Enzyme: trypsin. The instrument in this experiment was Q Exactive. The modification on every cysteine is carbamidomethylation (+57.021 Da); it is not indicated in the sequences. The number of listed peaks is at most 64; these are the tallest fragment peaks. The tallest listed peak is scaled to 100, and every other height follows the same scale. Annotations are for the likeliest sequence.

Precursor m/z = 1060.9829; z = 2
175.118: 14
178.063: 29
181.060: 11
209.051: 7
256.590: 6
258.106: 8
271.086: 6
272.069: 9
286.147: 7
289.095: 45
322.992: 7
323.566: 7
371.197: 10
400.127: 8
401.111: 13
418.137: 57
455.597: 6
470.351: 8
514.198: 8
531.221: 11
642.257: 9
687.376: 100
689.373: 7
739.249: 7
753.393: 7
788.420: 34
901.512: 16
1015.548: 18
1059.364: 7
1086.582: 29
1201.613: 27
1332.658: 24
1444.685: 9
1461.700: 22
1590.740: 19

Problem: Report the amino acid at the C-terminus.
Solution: Arginine [R].

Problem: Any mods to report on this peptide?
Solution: None.

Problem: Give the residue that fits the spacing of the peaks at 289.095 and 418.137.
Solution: Gap: 129.042 | Match: glutamate (E) | Residue mass: 129.043

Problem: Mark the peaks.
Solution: y(1) (175.118), int(QE) (258.106), b(2)-H2O (271.086), b(2)-NH3 (272.069), y(2)-NH3 (286.147), b(2) (289.095), b(3)-H2O (400.127), b(3)-NH3 (401.111), b(3) (418.137), b(4)-NH3 (514.198), b(4) (531.221), b(5)-H2O (642.257), y(6) (687.376), y(7) (788.420), y(8) (901.512), y(9) (1015.548), y(10) (1086.582), y(11) (1201.613), y(12) (1332.658), y(13) (1461.700), y(14) (1590.740)

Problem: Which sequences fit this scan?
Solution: CQELEEMDANLTPSSLQR
ID confidence: 99%

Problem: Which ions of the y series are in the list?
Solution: y1, y6, y7, y8, y9, y10, y11, y12, y13 and y14.

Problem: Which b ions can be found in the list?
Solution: b2, b3 and b4.